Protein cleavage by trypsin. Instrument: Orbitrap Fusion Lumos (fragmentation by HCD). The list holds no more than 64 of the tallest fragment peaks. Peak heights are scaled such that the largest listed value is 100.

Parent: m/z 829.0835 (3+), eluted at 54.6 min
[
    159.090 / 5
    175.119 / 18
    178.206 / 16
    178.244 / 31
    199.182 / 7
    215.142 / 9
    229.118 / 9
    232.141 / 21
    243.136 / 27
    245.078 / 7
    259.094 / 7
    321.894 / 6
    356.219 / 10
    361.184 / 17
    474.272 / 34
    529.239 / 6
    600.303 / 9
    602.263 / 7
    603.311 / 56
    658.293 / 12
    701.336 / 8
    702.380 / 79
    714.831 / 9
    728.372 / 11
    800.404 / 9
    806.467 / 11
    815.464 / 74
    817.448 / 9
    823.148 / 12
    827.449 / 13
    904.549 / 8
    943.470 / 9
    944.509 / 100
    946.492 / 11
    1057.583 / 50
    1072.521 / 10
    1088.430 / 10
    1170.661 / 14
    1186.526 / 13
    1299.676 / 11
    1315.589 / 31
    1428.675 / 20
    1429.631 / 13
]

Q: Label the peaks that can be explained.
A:
175.119,y1+
232.141,y2+
361.184,y3+
474.272,y4+
603.311,y5+
702.380,y6+
815.464,y7+
944.509,y8+
1057.583,y9+
1170.661,y10+
943.470,y16++
243.136,b4++
600.303,b5+
728.372,b6+
529.239,b9++
1186.526,b10+
1315.589,b11+
658.293,b11++
1428.675,b12+
714.831,b12++
229.118,internal-VE
245.078,internal-ED
259.094,internal-EE
356.219,internal-ELL

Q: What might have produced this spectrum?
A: LNKEDQVDDEELLELVELEGR [99%]

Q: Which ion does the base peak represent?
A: The annotation at m/z 944.509 is y8+, which stands for the last 8 residues (ELVELEGR), charge 1+.